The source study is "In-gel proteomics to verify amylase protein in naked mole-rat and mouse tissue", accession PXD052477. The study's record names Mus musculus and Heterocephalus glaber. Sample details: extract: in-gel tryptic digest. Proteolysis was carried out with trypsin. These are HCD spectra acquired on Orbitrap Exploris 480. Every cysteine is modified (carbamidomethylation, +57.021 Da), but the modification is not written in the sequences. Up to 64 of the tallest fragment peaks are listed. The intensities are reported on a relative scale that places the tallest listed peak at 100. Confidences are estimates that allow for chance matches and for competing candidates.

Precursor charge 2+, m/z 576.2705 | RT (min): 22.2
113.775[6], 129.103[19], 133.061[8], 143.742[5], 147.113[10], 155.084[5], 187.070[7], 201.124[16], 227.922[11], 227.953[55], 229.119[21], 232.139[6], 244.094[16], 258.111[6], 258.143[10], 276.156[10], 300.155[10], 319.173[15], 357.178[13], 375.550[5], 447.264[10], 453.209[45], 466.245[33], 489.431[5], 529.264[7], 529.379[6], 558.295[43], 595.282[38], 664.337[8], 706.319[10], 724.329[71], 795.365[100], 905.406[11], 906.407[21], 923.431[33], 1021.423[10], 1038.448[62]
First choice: IDQAEEFSGR (99%)
Modifications: none | Mass error: +0.9 ppm | Bond coverage: 8 of 9 | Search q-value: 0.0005 | Neutral mass: 1150.526 Da | Order taken from the database: G9-R10
Fragment annotation: y2 232.14, y3 319.17, y4 466.25, y5 595.28, y6 724.33, y7 795.37, y8 923.43, y9 1038.45, b2 229.12, b3 357.18, y6-H2O 706.32, y8-H2O 905.41, y8-NH3 906.41, y8-H2O 2+ 453.21, y9-NH3 1021.42, a2 201.12, int(DQ) 244.09